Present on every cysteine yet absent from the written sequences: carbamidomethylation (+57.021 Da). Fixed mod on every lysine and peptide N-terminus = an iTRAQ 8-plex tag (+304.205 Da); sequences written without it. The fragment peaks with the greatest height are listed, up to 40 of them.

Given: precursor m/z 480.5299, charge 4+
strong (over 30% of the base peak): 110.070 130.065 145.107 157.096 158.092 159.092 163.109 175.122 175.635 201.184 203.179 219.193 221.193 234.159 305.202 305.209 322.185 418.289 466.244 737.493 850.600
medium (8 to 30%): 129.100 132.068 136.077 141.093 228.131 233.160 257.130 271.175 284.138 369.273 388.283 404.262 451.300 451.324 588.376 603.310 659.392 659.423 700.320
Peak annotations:
175.122,y1
158.092,y1-NH3
850.600,b2
322.185,y2
Sequences that fit: {"KIFTQLEEFR": "90%"}
Molecular formula: C75[13C]14H143N21[15N]2O23; Bond coverage: 3 of 9; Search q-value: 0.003; Protein match: RNA helicase aquarius (AQR, A0ABI7ZMB0); Organism: Felis catus; Neutral mass: 1918.090 Da; Order not shown by the fragments: K1-I2, F3-E8

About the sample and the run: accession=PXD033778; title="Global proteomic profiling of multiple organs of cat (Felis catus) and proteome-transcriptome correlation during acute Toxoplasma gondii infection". The sample under study is from Felis catus. The sample: time: 7 days post-infection. The protease used was trypsin. Source instrument: TripleTOF 5600.